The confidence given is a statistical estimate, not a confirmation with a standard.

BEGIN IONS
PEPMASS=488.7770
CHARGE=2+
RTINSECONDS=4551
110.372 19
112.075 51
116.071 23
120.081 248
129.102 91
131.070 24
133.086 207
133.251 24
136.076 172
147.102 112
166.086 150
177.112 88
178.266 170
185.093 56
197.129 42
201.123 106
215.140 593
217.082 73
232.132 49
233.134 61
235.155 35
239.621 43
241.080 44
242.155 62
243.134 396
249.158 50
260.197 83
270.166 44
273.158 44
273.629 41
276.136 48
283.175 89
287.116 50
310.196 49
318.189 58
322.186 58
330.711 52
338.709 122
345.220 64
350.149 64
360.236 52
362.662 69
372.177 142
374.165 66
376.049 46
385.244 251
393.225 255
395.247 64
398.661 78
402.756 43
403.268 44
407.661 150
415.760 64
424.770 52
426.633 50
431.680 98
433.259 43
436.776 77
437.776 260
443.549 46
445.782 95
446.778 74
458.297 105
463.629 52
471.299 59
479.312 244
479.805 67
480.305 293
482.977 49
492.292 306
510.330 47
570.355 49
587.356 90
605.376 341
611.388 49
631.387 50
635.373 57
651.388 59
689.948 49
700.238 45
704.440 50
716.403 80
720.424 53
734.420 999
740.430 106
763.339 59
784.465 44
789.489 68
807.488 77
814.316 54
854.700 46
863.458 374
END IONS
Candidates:
  LEELVARF - 99%
PTMs: none; Chemical formula: C45H73N11O13; Mass error: +0.5 ppm; Explained intensity: 39%; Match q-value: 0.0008; Species: Homo sapiens; Residues whose order the peaks leave open: none
Labelled peaks: 120.081: imm(F); 166.086: y1; 215.140: a2; 243.134: b2; 322.186: y2; 372.177: b3; 393.225: y3; 492.292: y4; 605.376: y5; 716.403: y6-H2O; 734.420: y6; 863.458: y7

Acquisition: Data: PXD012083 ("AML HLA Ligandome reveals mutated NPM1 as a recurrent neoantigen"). The specimen is from Homo sapiens. Experimental condition: clinical group: acute myeloid leukemia; extract: HLA-bound peptides (immunoprecipitation). These peptides were analyzed without prior protease digestion. Fragmentation mode: HCD.